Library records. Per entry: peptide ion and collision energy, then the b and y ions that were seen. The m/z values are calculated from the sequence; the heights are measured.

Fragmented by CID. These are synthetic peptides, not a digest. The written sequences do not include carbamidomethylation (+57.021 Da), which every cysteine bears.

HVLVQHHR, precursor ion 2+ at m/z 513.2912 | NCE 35
pico m/z 175.119, int. 14 "y1"
pico m/z 225.147, int. 2 "b4 2+"
pico m/z 237.135, int. 37 "b2"
pico m/z 289.151, int. 1 "y4 2+"
pico m/z 289.176, int. 1 "b5 2+"
pico m/z 312.178, int. 10 "y2"
pico m/z 350.219, int. 6 "b3"
pico m/z 395.228, int. 6 "y6 2+"
pico m/z 426.235, int. 7 "b7 2+"
pico m/z 444.762, int. 27 "y7 2+"
pico m/z 449.237, int. 18 "y3"
pico m/z 449.287, int. 18 "b4"
pico m/z 577.295, int. 21 "y4"
pico m/z 577.346, int. 21 "b5"
pico m/z 676.364, int. 22 "y5"
pico m/z 714.405, int. 8 "b6"
pico m/z 789.448, int. 100 "y6"
pico m/z 851.464, int. 13 "b7"
pico m/z 888.516, int. 6 "y7"

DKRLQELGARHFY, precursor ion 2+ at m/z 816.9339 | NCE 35
pico m/z 244.129, int. 1 "b2"
pico m/z 329.150, int. 7 "y2"
pico m/z 400.230, int. 9 "b3"
pico m/z 432.230, int. 2 "y7 2+"
pico m/z 442.253, int. 2 "b7 2+"
pico m/z 466.208, int. 33 "y3"
pico m/z 506.283, int. 6 "b9 2+"
pico m/z 513.314, int. 6 "b4"
pico m/z 584.333, int. 23 "b10 2+"
pico m/z 617.322, int. 6 "y10 2+"
pico m/z 622.310, int. 14 "y4"
pico m/z 641.373, int. 13 "b5"
pico m/z 652.863, int. 30 "b11 2+"
pico m/z 693.347, int. 24 "y5"
pico m/z 695.373, int. 92 "y11 2+"
pico m/z 726.397, int. 100 "b12 2+"
pico m/z 770.416, int. 60 "b6"
pico m/z 863.452, int. 85 "y7"
pico m/z 883.500, int. 11 "b7"
pico m/z 940.521, int. 7 "b8"
pico m/z 992.495, int. 16 "y8"
pico m/z 1011.558, int. 19 "b9"
pico m/z 1120.553, int. 16 "y9"
pico m/z 1167.659, int. 25 "b10"
pico m/z 1233.637, int. 43 "y10"
pico m/z 1304.718, int. 1 "b11"
pico m/z 1389.739, int. 1 "y11"

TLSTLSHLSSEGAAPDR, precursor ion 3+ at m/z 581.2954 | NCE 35
pico m/z 175.119, int. 2 "y1"
pico m/z 194.103, int. 1 "y3 2+"
pico m/z 215.139, int. 9 "b2"
pico m/z 229.622, int. 1 "y4 2+"
pico m/z 265.140, int. 1 "y5 2+"
pico m/z 290.146, int. 1 "y2"
pico m/z 293.651, int. 1 "y6 2+"
pico m/z 302.171, int. 2 "b3"
pico m/z 358.172, int. 1 "y7 2+"
pico m/z 387.199, int. 41 "y3"
pico m/z 401.688, int. 4 "y8 2+"
pico m/z 403.219, int. 1 "b4"
pico m/z 427.243, int. 2 "b8 2+"
pico m/z 445.204, int. 2 "y9 2+"
pico m/z 458.236, int. 30 "y4"
pico m/z 470.759, int. 3 "b9 2+"
pico m/z 501.746, int. 1 "y10 2+"
pico m/z 514.275, int. 5 "b10 2+"
pico m/z 516.303, int. 2 "b5"
pico m/z 529.273, int. 13 "y5"
pico m/z 570.276, int. 63 "y11 2+"
pico m/z 586.294, int. 11 "y6"
pico m/z 603.335, int. 1 "b6"
pico m/z 607.307, int. 15 "b12 2+"
pico m/z 613.792, int. 4 "y12 2+"
pico m/z 642.825, int. 28 "b13 2+"
pico m/z 670.334, int. 8 "y13 2+"
pico m/z 678.344, int. 35 "b14 2+"
pico m/z 715.337, int. 3 "y7"
pico m/z 720.857, int. 8 "y14 2+"
pico m/z 740.394, int. 1 "b7"
pico m/z 764.374, int. 100 "y15 2+"
pico m/z 784.384, int. 1 "b16 2+"
pico m/z 802.369, int. 5 "y8"
pico m/z 820.916, int. 1 "y16 2+"
pico m/z 853.478, int. 3 "b8"
pico m/z 889.401, int. 2 "y9"
pico m/z 940.510, int. 6 "b9"
pico m/z 1002.485, int. 1 "y10"
pico m/z 1027.542, int. 3 "b10"
pico m/z 1139.544, int. 1 "y11"
pico m/z 1156.584, int. 1 "b11"
pico m/z 1213.606, int. 1 "b12"
pico m/z 1226.576, int. 1 "y12"
pico m/z 1284.643, int. 1 "b13"
pico m/z 1355.680, int. 1 "b14"

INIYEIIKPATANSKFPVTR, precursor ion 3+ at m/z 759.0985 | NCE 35
pico m/z 228.134, int. 9 "b2"
pico m/z 236.648, int. 1 "y4 2+"
pico m/z 276.167, int. 1 "y2"
pico m/z 310.182, int. 1 "y5 2+"
pico m/z 341.218, int. 11 "b3"
pico m/z 374.229, int. 2 "y6 2+"
pico m/z 375.235, int. 1 "y3"
pico m/z 417.745, int. 2 "y7 2+"
pico m/z 472.288, int. 20 "y4"
pico m/z 474.767, int. 4 "y8 2+"
pico m/z 494.297, int. 1 "b8 2+"
pico m/z 504.282, int. 4 "b4"
pico m/z 510.285, int. 3 "y9 2+"
pico m/z 542.824, int. 2 "b9 2+"
pico m/z 560.809, int. 6 "y10 2+"
pico m/z 578.342, int. 1 "b10 2+"
pico m/z 596.328, int. 3 "y11 2+"
pico m/z 619.356, int. 32 "y5"
pico m/z 633.324, int. 14 "b5"
pico m/z 644.854, int. 65 "y12 2+"
pico m/z 664.385, int. 1 "b12 2+"
pico m/z 708.902, int. 49 "y13 2+"
pico m/z 746.408, int. 16 "b6"
pico m/z 747.451, int. 19 "y6"
pico m/z 764.922, int. 1 "b14 2+"
pico m/z 765.444, int. 4 "y14 2+"
pico m/z 821.986, int. 44 "y15 2+"
pico m/z 828.970, int. 1 "b15 2+"
pico m/z 834.483, int. 8 "y7"
pico m/z 859.492, int. 10 "b7"
pico m/z 886.507, int. 61 "y16 2+"
pico m/z 902.504, int. 6 "b16 2+"
pico m/z 948.526, int. 6 "y8"
pico m/z 968.039, int. 100 "y17 2+"
pico m/z 987.587, int. 2 "b8"
pico m/z 1000.564, int. 1 "b18 2+"
pico m/z 1019.563, int. 4 "y9"
pico m/z 1024.581, int. 41 "y18 2+"
pico m/z 1081.602, int. 6 "y19 2+"
pico m/z 1084.640, int. 1 "b9"
pico m/z 1120.611, int. 2 "y10"
pico m/z 1155.677, int. 1 "b10"
pico m/z 1191.648, int. 2 "y11"
pico m/z 1256.725, int. 1 "b11"
pico m/z 1288.701, int. 16 "y12"
pico m/z 1327.762, int. 1 "b12"
pico m/z 1416.796, int. 1 "y13"
pico m/z 1441.805, int. 2 "b13"
pico m/z 1528.837, int. 1 "b14"
pico m/z 1529.880, int. 1 "y14"
pico m/z 1656.932, int. 1 "b15"
pico m/z 2000.122, int. 1 "b18"